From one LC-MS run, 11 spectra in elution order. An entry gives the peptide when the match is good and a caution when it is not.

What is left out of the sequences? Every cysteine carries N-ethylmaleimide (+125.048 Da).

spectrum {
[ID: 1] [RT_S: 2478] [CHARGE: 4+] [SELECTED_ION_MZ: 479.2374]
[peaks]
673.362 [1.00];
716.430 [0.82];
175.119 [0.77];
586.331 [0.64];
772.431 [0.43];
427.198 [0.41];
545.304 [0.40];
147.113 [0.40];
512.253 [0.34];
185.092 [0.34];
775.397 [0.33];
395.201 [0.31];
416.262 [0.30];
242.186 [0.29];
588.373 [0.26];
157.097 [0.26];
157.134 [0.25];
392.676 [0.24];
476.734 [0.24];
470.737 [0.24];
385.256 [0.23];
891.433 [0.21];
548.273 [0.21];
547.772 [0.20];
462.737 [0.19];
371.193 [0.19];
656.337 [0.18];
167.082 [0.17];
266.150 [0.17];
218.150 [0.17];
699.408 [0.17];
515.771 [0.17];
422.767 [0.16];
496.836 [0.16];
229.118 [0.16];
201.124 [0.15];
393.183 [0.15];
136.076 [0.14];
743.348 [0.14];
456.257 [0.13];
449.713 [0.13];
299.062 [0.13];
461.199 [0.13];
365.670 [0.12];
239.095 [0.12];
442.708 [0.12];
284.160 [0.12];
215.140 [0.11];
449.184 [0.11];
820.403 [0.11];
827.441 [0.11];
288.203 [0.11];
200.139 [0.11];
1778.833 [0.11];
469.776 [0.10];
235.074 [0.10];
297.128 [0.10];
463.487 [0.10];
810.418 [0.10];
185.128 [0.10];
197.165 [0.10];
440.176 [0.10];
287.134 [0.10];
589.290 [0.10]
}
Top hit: KKGMSASM(diox)VAAM(ox)QEQLR
Match confidence: 50%
Runners-up: KKGM(diox)SASMVAAM(ox)QEQLR 35%
Measured neutral mass: 1912.920 Da
Explained peaks for the leading candidate: 175.119 -> y1; 288.203 -> y2; 371.193 -> EQL internal; 416.262 -> y3; 427.198 -> b8++; 476.734 -> b9++; 512.253 -> b10++; 545.304 -> y4; 547.772 -> b11++; 548.273 -> b11++ isotope; 656.337 -> y5-NH3; 673.362 -> y5; 820.403 -> y6; 827.441 -> y7-CH4SO; 891.433 -> y7

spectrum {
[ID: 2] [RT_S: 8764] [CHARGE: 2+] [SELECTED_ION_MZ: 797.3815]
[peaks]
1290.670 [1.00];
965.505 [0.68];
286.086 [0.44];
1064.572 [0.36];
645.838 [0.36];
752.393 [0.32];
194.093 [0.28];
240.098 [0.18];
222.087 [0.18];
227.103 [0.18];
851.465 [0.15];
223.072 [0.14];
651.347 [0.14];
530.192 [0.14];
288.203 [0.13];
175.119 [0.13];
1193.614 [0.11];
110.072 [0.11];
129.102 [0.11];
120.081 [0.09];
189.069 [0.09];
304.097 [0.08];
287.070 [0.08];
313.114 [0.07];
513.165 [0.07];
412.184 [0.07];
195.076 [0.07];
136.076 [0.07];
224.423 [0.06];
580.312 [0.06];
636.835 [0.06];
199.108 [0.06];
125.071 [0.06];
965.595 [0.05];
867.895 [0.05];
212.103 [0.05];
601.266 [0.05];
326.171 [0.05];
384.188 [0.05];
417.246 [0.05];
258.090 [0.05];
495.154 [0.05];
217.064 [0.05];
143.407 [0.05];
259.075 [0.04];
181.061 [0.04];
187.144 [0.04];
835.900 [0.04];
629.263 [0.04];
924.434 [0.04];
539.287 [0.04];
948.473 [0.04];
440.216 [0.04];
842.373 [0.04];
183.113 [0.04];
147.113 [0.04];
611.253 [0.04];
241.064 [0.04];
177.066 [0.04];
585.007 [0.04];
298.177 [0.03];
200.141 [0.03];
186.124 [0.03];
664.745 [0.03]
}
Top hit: (ac)-M(ox)NPEVNVTAYELR
Match confidence: 40%
Measured neutral mass: 1592.748 Da
Explained peaks: 136.076 -> immonium Y; 175.119 -> y1; 199.108 -> PE-CO internal; 212.103 -> NP internal; 227.103 -> PE internal; 240.098 -> b2-CH4SO; 286.086 -> b2-H2O; 287.070 -> b2-NH3; 288.203 -> y2; 304.097 -> b2; 326.171 -> PEV internal; 417.246 -> y3; 440.216 -> NPEV internal; 513.165 -> b4-NH3; 530.192 -> b4; 580.312 -> y4; 601.266 -> a5; 611.253 -> b5-H2O; 629.263 -> b5; 636.835 -> y11-H2O++; 645.838 -> y11++; 651.347 -> y5; 752.393 -> y6; 842.373 -> b7; 851.465 -> y7; 948.473 -> y8-NH3; 965.505 -> y8; 1064.572 -> y9; 1193.614 -> y10; 1290.670 -> y11

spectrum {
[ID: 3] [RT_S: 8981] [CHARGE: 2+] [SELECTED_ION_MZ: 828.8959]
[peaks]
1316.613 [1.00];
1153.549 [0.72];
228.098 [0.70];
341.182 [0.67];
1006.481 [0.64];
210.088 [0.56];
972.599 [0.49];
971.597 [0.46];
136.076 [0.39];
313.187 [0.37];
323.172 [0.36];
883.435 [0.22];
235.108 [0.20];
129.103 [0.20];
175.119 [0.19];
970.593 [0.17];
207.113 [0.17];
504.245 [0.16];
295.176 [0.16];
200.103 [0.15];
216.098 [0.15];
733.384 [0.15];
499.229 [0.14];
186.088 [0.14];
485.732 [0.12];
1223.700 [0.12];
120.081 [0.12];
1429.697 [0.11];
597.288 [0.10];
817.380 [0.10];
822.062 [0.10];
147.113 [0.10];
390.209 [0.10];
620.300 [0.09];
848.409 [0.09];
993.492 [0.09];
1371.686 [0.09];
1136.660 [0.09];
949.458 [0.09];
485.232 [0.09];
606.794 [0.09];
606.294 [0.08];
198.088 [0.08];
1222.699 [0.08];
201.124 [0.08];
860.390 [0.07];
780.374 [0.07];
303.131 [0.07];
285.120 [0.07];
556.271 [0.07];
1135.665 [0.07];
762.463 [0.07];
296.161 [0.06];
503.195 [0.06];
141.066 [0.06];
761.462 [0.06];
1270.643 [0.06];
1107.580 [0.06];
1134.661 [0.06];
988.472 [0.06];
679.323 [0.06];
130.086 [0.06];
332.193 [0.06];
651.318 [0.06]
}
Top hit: (+26)-NSIYFGTDLTESQR
Match confidence: 90%
From protein: Eukaryotic translation initiation factor 3 subunit A (eIF3a, Q9VN25)
Measured neutral mass: 1655.777 Da
Order not shown by the fragments: T10-E11, S12-Q13
Explained peaks: 120.081 -> immonium F; 136.076 -> immonium Y; 141.066 -> b1; 175.119 -> y1; 198.088 -> SQ-H2O internal; 200.103 -> a2; 201.124 -> SI internal; 210.088 -> b2-H2O; 216.098 -> SQ internal; 228.098 -> b2; 313.187 -> a3; 323.172 -> b3-H2O; 341.182 -> b3; 390.209 -> y3; 504.245 -> b4; 620.300 -> y5; 651.318 -> b5; 733.384 -> y6; 848.409 -> y7; 949.458 -> y8; 988.472 -> y9-H2O; 1006.481 -> y9; 1153.549 -> y10; 1316.613 -> y11; 1429.697 -> y12

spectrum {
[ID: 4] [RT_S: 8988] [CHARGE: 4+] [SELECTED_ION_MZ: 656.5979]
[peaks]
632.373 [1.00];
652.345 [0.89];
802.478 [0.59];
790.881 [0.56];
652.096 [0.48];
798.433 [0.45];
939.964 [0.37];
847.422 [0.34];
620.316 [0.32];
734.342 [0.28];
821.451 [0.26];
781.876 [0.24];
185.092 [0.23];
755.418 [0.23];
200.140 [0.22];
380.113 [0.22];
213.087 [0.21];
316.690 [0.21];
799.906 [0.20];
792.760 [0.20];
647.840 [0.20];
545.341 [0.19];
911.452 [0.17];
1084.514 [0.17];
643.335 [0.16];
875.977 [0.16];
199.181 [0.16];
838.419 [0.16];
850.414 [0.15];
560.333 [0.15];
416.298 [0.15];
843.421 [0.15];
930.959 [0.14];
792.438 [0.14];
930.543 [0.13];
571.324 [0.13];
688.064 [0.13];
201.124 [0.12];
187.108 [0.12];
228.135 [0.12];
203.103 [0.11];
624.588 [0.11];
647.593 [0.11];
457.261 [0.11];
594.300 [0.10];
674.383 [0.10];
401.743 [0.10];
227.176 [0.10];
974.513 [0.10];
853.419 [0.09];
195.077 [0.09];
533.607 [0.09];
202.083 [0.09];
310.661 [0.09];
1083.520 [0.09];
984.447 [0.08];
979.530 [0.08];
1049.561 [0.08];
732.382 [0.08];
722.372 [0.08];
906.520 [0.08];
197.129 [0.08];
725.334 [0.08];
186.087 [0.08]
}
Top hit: (ac)-STESDHLIQREELLQGISEIKR
Match confidence: 80%
Measured neutral mass: 2622.362 Da
Explained peaks: 186.087 -> QG internal; 199.181 -> LI-CO internal; 200.140 -> y3-NH3++; 201.124 -> IS internal; 203.103 -> a2; 213.087 -> b2-H2O; 227.176 -> LI internal; 316.690 -> y5++; 401.743 -> y7++; 416.298 -> y3; 457.261 -> y8-NH3++; 545.341 -> y4; 632.373 -> y5; 652.096 -> precursor-H2O++++; 652.345 -> precursor-NH3++++; 688.064 -> y17+++; 725.334 -> b12-H2O++; 734.342 -> b12++; 755.418 -> y19+++; 781.876 -> b13-H2O++; 790.881 -> b13++; 798.433 -> y20+++; 802.478 -> y7; 838.419 -> b14-H2O++; 847.422 -> b14++; 906.520 -> y15++; 911.452 -> b15++; 930.543 -> y8; 930.959 -> b16-H2O++; 939.964 -> b16++

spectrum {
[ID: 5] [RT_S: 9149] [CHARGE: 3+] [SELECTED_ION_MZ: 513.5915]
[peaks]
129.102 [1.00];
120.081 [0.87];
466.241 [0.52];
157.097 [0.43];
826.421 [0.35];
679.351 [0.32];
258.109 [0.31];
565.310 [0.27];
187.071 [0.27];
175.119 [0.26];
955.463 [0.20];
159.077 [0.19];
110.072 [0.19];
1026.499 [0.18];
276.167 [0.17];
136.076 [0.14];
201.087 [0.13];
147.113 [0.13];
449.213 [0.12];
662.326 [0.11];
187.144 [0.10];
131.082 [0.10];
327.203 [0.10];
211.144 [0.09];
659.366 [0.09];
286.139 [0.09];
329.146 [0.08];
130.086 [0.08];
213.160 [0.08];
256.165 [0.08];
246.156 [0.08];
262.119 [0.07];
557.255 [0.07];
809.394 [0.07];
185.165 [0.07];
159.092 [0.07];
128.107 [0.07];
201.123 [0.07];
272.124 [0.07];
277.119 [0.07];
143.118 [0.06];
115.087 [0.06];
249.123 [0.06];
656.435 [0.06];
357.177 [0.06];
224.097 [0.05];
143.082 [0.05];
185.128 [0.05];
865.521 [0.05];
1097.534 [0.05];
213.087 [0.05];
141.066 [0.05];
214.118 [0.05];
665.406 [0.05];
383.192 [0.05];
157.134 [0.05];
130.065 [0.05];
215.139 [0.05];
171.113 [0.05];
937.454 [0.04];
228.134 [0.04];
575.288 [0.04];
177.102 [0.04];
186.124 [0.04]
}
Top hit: GVVGEAAEFNVW(kyn)TR
Match confidence: 90%
Measured neutral mass: 1537.753 Da
Order not shown by the fragments: G1-V2, G4-E5
Explained peaks: 115.087 -> AA-CO internal; 120.081 -> immonium F; 129.102 -> a2; 143.082 -> AA internal; 157.097 -> b2; 159.077 -> GE-CO internal; 159.092 -> immonium W; 175.119 -> y1; 186.124 -> NV-CO internal; 187.071 -> GE internal; 201.087 -> EA internal; 214.118 -> NV internal; 249.123 -> EF-CO internal; 256.165 -> b3; 258.109 -> GEA internal; 262.119 -> FN internal; 272.124 -> EAA internal; 276.167 -> y2; 277.119 -> EF internal; 286.139 -> VGE internal; 329.146 -> GEAA internal; 357.177 -> VGEA internal; 449.213 -> y3-NH3; 466.241 -> y3; 565.310 -> y4; 662.326 -> y5-NH3; 679.351 -> y5; 809.394 -> y6-NH3; 826.421 -> y6; 937.454 -> y7-H2O; 955.463 -> y7; 1026.499 -> y8; 1097.534 -> y9

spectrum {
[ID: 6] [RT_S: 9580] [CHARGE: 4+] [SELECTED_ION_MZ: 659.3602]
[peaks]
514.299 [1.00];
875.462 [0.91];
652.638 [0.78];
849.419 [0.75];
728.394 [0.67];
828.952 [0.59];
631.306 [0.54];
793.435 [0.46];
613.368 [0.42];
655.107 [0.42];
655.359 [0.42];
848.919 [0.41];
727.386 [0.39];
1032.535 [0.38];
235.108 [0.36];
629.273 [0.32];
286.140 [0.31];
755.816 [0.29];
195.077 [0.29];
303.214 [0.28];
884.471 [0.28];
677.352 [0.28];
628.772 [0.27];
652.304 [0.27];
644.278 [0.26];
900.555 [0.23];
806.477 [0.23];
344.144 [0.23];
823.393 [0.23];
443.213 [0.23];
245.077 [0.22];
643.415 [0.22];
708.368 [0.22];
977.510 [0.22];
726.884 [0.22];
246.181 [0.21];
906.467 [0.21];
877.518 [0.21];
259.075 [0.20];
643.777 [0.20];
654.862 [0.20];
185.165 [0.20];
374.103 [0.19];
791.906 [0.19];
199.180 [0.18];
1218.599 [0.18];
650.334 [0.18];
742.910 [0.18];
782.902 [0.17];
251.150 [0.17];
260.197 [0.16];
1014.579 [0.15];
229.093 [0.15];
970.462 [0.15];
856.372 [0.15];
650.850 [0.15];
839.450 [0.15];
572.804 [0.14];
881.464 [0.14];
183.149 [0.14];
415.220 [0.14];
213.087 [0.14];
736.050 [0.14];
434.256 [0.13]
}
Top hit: HLKLETQQATLQ(deam)VEHAYVNALVK
Match confidence: 80%
Measured neutral mass: 2633.412 Da
Explained peaks: 246.181 -> y2; 251.150 -> b2; 415.220 -> ATLQ(deam) internal; 643.415 -> y6; 654.862 -> precursor-H2O++++; 655.107 -> precursor-NH3++++; 655.359 -> precursor-NH3++++ isotope; 742.910 -> y13++; 793.435 -> y14++; 806.477 -> y7; 828.952 -> y15++; 877.518 -> y8; 884.471 -> y16-NH3++; 906.467 -> b16-NH3++; 1014.579 -> y9

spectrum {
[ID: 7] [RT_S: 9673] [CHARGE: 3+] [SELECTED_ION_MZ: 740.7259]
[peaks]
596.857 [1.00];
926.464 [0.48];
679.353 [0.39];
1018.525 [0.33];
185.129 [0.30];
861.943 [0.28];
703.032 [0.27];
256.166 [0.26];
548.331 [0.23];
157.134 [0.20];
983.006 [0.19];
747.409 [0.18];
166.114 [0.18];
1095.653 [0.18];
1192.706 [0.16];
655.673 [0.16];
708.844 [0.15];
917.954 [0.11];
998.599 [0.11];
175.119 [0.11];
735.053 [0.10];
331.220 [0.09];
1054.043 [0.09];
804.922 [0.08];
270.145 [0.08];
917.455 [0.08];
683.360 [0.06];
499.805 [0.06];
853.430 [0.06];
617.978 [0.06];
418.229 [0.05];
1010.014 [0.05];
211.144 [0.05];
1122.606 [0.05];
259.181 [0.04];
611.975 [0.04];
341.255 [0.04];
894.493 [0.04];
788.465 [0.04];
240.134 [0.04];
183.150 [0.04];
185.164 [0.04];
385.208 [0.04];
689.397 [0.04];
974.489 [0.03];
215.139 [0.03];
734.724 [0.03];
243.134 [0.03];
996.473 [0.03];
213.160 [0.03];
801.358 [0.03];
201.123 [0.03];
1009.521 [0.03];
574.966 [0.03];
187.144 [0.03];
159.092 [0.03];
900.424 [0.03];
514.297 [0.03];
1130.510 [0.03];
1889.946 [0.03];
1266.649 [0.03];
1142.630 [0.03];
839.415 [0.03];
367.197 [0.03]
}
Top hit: LAALENDKSSLLSLW(kyn)EDRR
Match confidence: 75%
Measured neutral mass: 2219.156 Da
Explained peaks: 157.134 -> a2; 159.092 -> immonium W; 166.114 -> y2++; 175.119 -> y1; 185.129 -> b2; 201.123 -> SL internal; 215.139 -> LE-CO internal; 243.134 -> LE internal; 256.166 -> b3; 331.220 -> y2; 385.208 -> AALE internal; 655.673 -> y16+++; 679.353 -> y17+++; 683.360 -> y11++; 703.032 -> y18+++; 734.724 -> precursor-H2O+++; 735.053 -> precursor-NH3+++; 747.409 -> y12++; 804.922 -> y13++; 853.430 -> y14-NH3++; 861.943 -> y14++; 917.455 -> y15-H2O++; 917.954 -> y15-NH3++; 926.464 -> y15++; 974.489 -> y16-NH3++; 983.006 -> y16++; 1009.521 -> y17-H2O++; 1010.014 -> y17-NH3++; 1018.525 -> y17++; 1054.043 -> y18++; 1889.946 -> b17

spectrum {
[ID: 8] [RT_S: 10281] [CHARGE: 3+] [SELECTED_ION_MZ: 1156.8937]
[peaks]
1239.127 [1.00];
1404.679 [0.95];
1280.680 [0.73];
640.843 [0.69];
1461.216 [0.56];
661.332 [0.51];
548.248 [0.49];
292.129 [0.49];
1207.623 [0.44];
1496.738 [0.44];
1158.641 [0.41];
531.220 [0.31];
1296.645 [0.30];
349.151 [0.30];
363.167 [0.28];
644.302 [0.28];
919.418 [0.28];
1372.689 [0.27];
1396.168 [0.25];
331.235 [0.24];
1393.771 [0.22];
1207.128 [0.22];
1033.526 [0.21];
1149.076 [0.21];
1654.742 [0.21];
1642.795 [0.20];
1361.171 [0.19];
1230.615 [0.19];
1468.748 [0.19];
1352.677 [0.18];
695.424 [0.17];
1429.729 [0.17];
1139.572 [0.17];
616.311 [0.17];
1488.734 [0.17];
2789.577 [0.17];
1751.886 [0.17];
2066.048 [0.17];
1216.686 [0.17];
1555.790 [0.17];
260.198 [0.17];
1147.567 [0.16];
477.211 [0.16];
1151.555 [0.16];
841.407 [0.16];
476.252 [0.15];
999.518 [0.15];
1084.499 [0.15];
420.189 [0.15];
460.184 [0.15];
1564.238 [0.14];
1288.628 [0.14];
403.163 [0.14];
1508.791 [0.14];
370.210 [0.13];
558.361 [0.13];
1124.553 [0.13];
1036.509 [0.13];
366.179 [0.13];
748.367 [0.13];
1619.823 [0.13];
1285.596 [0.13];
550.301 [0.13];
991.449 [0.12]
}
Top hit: GQYQALSQ(deam)DPNSLSNLDQDLPNNM(ox)IHQVAIK
Match confidence: 95%
From protein: UDP-glucose:glycoprotein glucosyltransferase (Uggt, Q09332)
Measured neutral mass: 3467.659 Da
Order not shown by the fragments: G1-Y3, P10-L13, S14-L16, D17-Q18, P21-I25, Q27-V28, I30-K31
Explained peaks: 260.198 -> y2; 292.129 -> QY internal; 331.235 -> y3; 349.151 -> b3; 363.167 -> YQA internal; 420.189 -> QYQ internal; 460.184 -> b4-NH3; 476.252 -> YQAL internal; 477.211 -> b4; 531.220 -> b5-NH3; 548.248 -> b5; 558.361 -> y5; 640.843 -> y11++; 644.302 -> b6-NH3; 661.332 -> b6; 695.424 -> y6; 748.367 -> b7; 1033.526 -> y18++; 1207.128 -> y22-CH4SO++; 1207.623 -> y22-CH4SO++ isotope; 1216.686 -> y11-CH4SO; 1230.615 -> y22-NH3++; 1239.127 -> y22++; 1280.680 -> y11; 1296.645 -> y23++; 1361.171 -> y24++; 1372.689 -> y25-CH4SO++; 1393.771 -> y12; 1396.168 -> y25-NH3++; 1404.679 -> y25++; 1461.216 -> y26++; 1496.738 -> y27++; 1508.791 -> y13; 1619.823 -> y14-NH3; 1751.886 -> y15; 2066.048 -> y18

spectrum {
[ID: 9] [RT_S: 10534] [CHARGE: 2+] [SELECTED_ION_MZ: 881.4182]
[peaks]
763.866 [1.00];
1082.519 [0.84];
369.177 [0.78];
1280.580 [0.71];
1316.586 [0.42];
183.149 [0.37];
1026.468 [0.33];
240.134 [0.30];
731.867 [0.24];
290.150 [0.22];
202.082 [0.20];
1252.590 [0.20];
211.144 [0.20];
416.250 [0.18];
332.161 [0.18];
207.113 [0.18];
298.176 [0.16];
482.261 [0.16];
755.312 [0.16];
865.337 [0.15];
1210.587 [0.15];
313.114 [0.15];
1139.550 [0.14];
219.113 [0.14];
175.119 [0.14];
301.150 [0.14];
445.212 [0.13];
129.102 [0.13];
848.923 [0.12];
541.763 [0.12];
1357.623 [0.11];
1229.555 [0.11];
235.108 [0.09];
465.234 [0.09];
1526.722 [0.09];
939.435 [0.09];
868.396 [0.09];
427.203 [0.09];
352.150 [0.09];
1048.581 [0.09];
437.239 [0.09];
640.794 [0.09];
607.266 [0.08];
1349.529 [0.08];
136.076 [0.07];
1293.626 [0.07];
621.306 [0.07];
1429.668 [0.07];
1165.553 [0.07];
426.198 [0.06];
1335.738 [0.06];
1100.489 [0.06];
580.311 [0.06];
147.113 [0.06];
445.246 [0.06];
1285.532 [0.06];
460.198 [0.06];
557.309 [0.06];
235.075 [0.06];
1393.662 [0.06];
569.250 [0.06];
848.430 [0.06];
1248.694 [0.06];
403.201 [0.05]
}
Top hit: (+26)-VNELPDDFQFDPATK
Match confidence: 35%
Measured neutral mass: 1760.822 Da
Explained peaks: 129.102 -> y1-H2O; 147.113 -> y1; 240.134 -> b2; 352.150 -> b3-NH3; 369.177 -> b3; 416.250 -> y4; 465.234 -> b4-NH3; 482.261 -> b4; 640.794 -> y11++; 1280.580 -> y11; 1393.662 -> y12

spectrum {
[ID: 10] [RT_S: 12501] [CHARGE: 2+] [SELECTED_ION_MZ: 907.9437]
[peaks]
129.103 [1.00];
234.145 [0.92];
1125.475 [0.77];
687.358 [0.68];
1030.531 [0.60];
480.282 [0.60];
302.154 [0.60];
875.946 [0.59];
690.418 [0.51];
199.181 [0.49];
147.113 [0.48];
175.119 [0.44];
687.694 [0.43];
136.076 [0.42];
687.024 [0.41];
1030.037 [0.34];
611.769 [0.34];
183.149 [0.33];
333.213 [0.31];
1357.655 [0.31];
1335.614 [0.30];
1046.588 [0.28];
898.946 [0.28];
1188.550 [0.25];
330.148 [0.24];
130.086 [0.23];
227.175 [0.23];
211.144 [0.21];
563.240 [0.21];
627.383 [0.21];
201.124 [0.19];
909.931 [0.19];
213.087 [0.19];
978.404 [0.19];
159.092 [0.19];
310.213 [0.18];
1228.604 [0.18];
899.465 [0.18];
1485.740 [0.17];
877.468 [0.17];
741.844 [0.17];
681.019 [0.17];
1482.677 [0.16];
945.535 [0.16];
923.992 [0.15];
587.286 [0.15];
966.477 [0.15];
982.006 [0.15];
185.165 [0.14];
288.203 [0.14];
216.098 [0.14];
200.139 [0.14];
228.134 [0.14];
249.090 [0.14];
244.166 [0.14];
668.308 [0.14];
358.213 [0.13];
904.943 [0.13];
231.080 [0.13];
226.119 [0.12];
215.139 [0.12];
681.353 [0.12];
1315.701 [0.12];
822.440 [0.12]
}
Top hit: (ac)-MGVKECYFPIFVSK
Match confidence: 35%
Measured neutral mass: 1813.873 Da
Explained peaks: 129.103 -> y1-H2O; 130.086 -> y1-NH3; 136.076 -> immonium Y; 147.113 -> y1; 183.149 -> PI-CO internal; 211.144 -> PI internal; 231.080 -> b2; 234.145 -> y2; 302.154 -> a3; 330.148 -> b3; 333.213 -> y3; 358.213 -> FPI internal; 480.282 -> y4; 563.240 -> b8++; 587.286 -> b5; 611.769 -> b9++; 668.308 -> b10++; 690.418 -> y6; 741.844 -> b11++; 898.946 -> precursor-H2O++; 978.404 -> b7; 1125.475 -> b8; 1228.604 -> y9; 1335.614 -> b10; 1357.655 -> y10; 1482.677 -> b11; 1485.740 -> y11

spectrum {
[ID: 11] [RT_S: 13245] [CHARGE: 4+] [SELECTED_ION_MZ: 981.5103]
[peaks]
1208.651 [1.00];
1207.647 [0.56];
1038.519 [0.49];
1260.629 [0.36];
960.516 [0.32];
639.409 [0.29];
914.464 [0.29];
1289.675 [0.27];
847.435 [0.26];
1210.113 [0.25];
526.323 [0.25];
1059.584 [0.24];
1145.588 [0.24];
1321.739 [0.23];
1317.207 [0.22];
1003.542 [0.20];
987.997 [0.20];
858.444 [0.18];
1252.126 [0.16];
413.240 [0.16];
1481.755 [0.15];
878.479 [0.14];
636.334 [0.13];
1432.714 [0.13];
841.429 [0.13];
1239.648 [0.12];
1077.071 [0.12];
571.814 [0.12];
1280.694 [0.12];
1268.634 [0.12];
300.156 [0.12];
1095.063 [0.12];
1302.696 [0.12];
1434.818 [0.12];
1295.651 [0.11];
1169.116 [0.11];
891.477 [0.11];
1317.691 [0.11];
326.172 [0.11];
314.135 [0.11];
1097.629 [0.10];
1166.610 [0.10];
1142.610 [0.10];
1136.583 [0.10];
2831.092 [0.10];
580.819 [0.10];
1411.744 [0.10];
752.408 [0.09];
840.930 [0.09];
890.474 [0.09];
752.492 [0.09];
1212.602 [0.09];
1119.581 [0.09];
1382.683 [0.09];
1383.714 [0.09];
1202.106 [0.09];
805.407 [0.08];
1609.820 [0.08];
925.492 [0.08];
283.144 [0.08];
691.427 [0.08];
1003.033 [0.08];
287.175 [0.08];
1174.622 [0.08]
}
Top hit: KVNYENVIVTEITETLTFFAQSVESGSKLESLMSK selected as M+1
Match confidence: 98%
From protein: Staphylococcal nuclease domain-containing protein 1 (Tudor-SN, Q9W0S7)
Measured neutral mass: 3922.012 Da (M+1 peak)
Order not shown by the fragments: K1-V7, S22-V23, S25-K35
Explained peaks: 571.814 -> b10-H2O++; 580.819 -> b10++; 636.334 -> b11-H2O++; 752.408 -> b13++; 805.407 -> y15++; 840.930 -> y16++; 841.429 -> y16++ isotope; 847.435 -> b7; 858.444 -> b15-H2O++; 914.464 -> y17++; 960.516 -> b8; 987.997 -> y18++; 1038.519 -> y19++; 1059.584 -> b9; 1095.063 -> y20++; 1136.583 -> y21-H2O++; 1142.610 -> b10-H2O; 1145.588 -> y21++; 1166.610 -> y11; 1210.113 -> y22++; 1252.126 -> y23-NH3++; 1260.629 -> y23++; 1289.675 -> b11; 1295.651 -> y12; 1481.755 -> y14; 1609.820 -> y15

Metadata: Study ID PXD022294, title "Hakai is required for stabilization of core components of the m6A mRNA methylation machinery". Organism(s): Drosophila melanogaster. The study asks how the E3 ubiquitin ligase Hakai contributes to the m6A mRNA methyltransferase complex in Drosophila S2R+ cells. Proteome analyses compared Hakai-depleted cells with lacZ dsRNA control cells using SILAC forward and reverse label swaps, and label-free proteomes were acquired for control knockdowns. Experimental condition: strain: S2R+; material: cells; genotype: control knockdown (lacZ dsRNA). Proteolytic enzyme: trypsin. Tandem mass spectra were obtained on Q Exactive Plus by means of HCD fragmentation.